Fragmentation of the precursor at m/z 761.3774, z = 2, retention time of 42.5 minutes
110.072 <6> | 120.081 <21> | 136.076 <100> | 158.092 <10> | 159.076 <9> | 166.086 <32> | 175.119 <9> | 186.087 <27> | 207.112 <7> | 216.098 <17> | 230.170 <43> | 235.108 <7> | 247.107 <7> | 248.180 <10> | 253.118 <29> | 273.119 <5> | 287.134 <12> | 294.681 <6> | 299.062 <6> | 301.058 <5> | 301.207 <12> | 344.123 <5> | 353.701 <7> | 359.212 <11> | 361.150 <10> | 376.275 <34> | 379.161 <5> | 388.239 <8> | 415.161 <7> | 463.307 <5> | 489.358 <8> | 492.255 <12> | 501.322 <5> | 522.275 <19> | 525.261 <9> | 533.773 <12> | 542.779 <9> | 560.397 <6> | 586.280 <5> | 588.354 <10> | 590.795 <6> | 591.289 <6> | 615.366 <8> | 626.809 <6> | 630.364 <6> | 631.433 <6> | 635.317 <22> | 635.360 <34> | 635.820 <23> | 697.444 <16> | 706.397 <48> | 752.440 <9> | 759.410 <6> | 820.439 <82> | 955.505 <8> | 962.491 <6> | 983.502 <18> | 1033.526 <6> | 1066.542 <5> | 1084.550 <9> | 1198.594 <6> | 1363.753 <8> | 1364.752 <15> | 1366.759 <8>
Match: [TMT6plex]-EYLANYTNASF
Probability correct: 99%
Formula: C67[13C]4H101N14[15N]O22 | Matched intensity: 61% | Backbone bonds with an ion: 10 of 10 | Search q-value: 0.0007 | Protein: Formate dehydrogenase-N subunit alpha (fdnG, A0A6P1ZH23) | Position in protein: 296-306 | Stretches of unproven order: none
Assigned peaks: Imm-F (120.081) | Imm-Y (136.076) | internal AN-CO (158.092) | internal AS (159.076) | y1 (166.086) | internal AN (186.087) | internal TN (216.098) | whole tag (230.170) | y2-H2O (235.108) | y2 (253.118) | internal NAS (273.119) | internal TNA (287.134) | b1 (359.212) | internal NYT-H2O (361.150) | internal NYT (379.161) | b2 (522.275) | b3 (635.360) | b4 (706.397) | b5 (820.439) | a6 (955.505) | b6 (983.502) | b7-H2O (1066.542) | b7 (1084.550) | b8 (1198.594)

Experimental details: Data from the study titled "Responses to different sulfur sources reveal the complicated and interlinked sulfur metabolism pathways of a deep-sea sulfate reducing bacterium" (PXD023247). Organism(s): Oceanidesulfovibrio marinus. Sample details: run type: fraction series; strain: CS1; material: cells. Enzymatic digestion was performed using trypsin. Measured on Q Exactive Plus (HCD).